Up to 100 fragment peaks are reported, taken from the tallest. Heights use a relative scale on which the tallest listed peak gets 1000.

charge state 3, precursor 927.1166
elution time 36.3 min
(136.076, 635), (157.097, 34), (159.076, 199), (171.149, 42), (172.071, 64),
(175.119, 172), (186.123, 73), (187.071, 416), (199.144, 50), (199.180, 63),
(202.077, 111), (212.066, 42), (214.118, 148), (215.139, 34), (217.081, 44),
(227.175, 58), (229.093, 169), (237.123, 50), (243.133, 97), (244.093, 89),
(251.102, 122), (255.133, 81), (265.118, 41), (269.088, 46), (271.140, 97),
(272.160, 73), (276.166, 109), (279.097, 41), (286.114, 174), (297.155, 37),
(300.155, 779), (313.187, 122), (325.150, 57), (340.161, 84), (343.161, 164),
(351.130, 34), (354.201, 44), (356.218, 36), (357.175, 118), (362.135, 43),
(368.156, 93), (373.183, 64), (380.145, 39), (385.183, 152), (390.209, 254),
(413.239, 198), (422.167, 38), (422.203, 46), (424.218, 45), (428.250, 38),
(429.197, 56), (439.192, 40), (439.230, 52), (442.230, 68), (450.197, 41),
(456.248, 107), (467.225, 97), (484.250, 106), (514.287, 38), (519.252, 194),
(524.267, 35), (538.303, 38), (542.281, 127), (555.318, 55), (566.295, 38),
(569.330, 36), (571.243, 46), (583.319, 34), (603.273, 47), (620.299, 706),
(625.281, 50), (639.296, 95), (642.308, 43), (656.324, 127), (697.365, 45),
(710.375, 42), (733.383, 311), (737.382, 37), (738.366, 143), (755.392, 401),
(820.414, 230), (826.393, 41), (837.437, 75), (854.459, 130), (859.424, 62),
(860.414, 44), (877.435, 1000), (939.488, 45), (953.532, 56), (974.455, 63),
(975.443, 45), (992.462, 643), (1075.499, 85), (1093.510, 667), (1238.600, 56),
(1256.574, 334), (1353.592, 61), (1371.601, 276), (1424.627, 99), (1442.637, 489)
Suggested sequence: DALLENVVVNNGVADYTDGSITENTR
How sure: 0.99
Could also be: nothing close
Modifications: none; Calculated monoisotopic mass: 2778.3308 Da; Protein match: Phosphoenolpyruvate carboxykinase (ATP) (pckA, A0A411DR61); Neutral mass: 2778.328 Da
Fragment annotation: 175.119 = y(1), 276.166 = y(2), 390.209 = y(3), 519.252 = y(4), 620.299 = y(5), 733.383 = y(6), 820.414 = y(7), 877.435 = y(8), 992.462 = y(9), 1093.510 = y(10), 1256.574 = y(11), 1371.601 = y(12), 1442.637 = y(13), 187.071 = b(2), 300.155 = b(3), 413.239 = b(4), 542.281 = b(5), 656.324 = b(6), 755.392 = b(7), 854.459 = b(8), 953.532 = b(9), 373.183 = y(3)-NH3, 603.273 = y(5)-NH3, 859.424 = y(8)-H2O, 860.414 = y(8)-NH3, 974.455 = y(9)-H2O, 975.443 = y(9)-NH3, 1075.499 = y(10)-H2O, 1353.592 = y(12)-H2O, 1424.627 = y(13)-H2O, 524.267 = b(5)-H2O, 639.296 = b(6)-NH3, 737.382 = b(7)-H2O, 738.366 = b(7)-NH3, 837.437 = b(8)-NH3, 159.076 = a(2), 272.160 = a(3), 514.287 = a(5), 157.097 = int. GV, 171.149 = int. VV-CO, 172.071 = int. NG, 186.123 = int. NV-CO, 199.144 = int. VV, 199.180 = int. LL-CO, 214.118 = int. NV, 215.139 = int. IT, 217.081 = int. TD, 227.175 = int. LL, 229.093 = int. NN, 237.123 = int. YT-CO, 243.133 = int. LE, 244.093 = int. EN, 251.102 = int. DY-CO, 265.118 = int. YT, 271.140 = int. NGV, 279.097 = int. DY, 286.114 = int. NNG, 313.187 = int. NVV, 325.150 = int. ENV-H2O, 343.161 = int. ENV, 356.218 = int. LLE, 357.175 = int. LEN, 362.135 = int. DYT-H2O, 380.145 = int. DYT, 385.183 = int. VNNG, 442.230 = int. ENVV, 456.248 = int. LENV, 136.076 = Imm-Y

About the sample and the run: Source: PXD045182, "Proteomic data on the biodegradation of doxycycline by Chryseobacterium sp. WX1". Taxon: Chryseobacterium sp. P567. Digestion of the proteins employed trypsin. Setup: Orbitrap Exploris 480, HCD.